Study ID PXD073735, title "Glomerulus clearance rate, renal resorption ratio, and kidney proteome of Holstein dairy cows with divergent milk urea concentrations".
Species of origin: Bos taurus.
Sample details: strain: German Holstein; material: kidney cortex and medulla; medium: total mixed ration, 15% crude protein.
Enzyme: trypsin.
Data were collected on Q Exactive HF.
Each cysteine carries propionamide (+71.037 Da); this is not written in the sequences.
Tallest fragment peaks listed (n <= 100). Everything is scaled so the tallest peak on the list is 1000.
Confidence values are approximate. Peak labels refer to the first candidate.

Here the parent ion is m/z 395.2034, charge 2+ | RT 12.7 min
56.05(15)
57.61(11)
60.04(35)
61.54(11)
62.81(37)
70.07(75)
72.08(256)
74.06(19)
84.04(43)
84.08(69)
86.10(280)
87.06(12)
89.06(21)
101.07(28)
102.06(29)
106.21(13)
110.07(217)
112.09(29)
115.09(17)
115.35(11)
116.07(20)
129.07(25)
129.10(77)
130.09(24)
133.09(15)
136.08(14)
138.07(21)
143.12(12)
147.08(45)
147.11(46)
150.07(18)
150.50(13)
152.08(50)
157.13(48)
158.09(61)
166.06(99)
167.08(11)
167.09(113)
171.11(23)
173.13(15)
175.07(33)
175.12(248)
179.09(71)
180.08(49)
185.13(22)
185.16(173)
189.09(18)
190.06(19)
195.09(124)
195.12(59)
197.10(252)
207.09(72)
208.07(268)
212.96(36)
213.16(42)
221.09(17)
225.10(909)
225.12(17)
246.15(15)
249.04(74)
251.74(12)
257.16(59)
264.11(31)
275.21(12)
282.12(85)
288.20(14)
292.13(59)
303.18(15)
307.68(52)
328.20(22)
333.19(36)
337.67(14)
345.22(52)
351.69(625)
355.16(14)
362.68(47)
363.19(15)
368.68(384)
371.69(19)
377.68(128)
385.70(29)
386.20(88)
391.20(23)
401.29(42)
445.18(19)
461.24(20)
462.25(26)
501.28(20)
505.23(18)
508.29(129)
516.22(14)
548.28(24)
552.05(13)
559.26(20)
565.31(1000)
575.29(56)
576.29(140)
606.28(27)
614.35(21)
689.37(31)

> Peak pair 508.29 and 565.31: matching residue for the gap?
Gap: 57.02 | Match: glycine (G) | Residue mass: 57.02

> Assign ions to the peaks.
a1 60.04 | V immonium 72.08 | H immonium 110.07 | R-17 immonium 112.09 | Y immonium 136.08 | internal AV-28 143.12 | y1-17 158.09 | internal HG-28 167.09 | internal AV 171.11 | y1 175.12 | internal HG 195.09 | a2 197.10 | b2-18 207.09 | internal GY 221.09 | b2 225.10 | y2-17 257.16 | b3-18 264.11 | b3 282.12 | internal GYA 292.13 | y3-17 328.20 | y3 345.22 | y6^2+ 351.69 | precursor-18^2+ 386.20 | internal GYAV 391.20 | b4 445.18 | y4 508.29 | b5 516.22 | y5-17 548.28 | y5 565.31

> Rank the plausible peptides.
SHGYAVR
P(correct): 0.99
Competing matches: -

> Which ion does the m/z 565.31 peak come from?
m/z 565.31, ion y5, the last 5 residues (GYAVR), charge 1+.